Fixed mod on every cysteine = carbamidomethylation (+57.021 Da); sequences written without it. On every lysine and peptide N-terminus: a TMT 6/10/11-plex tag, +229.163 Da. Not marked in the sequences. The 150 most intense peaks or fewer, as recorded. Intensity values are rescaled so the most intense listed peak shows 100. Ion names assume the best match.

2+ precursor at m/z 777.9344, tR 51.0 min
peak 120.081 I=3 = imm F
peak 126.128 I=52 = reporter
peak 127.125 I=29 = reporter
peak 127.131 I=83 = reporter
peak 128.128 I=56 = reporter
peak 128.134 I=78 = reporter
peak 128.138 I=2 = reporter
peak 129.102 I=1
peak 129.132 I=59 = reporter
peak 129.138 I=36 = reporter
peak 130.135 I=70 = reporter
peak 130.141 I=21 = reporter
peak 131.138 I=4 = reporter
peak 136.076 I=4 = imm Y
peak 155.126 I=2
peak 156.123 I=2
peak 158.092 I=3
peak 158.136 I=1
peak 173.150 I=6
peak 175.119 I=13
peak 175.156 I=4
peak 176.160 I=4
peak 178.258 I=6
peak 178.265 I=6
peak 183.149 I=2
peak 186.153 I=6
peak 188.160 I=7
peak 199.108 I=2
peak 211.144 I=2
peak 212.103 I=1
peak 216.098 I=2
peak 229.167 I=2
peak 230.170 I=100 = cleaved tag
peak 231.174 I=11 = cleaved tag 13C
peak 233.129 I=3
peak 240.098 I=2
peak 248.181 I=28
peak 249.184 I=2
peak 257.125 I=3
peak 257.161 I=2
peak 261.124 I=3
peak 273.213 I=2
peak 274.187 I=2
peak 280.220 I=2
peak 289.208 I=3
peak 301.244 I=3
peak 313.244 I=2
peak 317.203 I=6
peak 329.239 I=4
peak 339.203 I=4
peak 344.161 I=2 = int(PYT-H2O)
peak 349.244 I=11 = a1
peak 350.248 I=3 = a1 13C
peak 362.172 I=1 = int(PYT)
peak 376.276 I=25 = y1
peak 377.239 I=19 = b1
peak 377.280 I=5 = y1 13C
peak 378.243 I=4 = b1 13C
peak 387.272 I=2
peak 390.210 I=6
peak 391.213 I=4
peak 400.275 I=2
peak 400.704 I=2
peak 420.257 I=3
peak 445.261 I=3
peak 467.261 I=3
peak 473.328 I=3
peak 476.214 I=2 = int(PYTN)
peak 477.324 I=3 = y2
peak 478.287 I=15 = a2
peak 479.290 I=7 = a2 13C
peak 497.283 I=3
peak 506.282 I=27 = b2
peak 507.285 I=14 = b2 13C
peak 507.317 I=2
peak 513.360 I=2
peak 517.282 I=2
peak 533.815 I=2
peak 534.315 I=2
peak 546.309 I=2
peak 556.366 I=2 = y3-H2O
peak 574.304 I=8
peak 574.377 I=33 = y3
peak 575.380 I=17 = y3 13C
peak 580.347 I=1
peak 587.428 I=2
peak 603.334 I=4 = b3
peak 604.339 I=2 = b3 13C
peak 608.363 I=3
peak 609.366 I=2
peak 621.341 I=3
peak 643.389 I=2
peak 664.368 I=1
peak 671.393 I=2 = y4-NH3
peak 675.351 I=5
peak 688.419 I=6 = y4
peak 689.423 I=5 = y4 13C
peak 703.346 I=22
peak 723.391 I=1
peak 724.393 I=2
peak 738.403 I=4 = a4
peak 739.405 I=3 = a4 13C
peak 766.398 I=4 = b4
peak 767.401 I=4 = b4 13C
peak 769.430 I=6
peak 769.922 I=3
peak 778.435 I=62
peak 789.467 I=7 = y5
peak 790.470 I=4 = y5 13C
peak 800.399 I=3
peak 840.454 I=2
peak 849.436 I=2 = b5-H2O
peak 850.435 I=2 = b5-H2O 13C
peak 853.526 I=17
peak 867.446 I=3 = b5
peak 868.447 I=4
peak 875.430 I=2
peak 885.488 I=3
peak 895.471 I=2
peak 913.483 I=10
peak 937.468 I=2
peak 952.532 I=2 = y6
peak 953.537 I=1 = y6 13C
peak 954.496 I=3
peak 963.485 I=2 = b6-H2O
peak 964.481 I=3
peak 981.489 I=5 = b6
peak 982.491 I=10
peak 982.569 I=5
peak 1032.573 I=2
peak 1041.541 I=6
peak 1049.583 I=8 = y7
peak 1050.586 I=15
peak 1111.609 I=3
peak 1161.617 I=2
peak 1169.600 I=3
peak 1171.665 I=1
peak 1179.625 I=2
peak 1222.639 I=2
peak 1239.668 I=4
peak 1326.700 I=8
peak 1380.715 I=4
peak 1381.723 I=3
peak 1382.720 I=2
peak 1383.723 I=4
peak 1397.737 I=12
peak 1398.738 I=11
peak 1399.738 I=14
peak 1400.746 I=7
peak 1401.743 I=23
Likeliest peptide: FEPYTNPTK (99%)
Error: +3.0 ppm
Bond coverage: 8 of 8
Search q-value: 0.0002
Measured neutral mass: 1553.854 Da
Order not shown by the fragments: none

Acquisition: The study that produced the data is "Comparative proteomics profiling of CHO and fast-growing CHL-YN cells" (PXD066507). This one is from Cricetulus griseus. Recorded for this sample: tmt channels: CHO-K1-IgG cells, CHL-YN-IgG cells, lung tissue (triplicates); fraction: 12. Protein cleavage by trypsin. Measured on Orbitrap Fusion Lumos (HCD).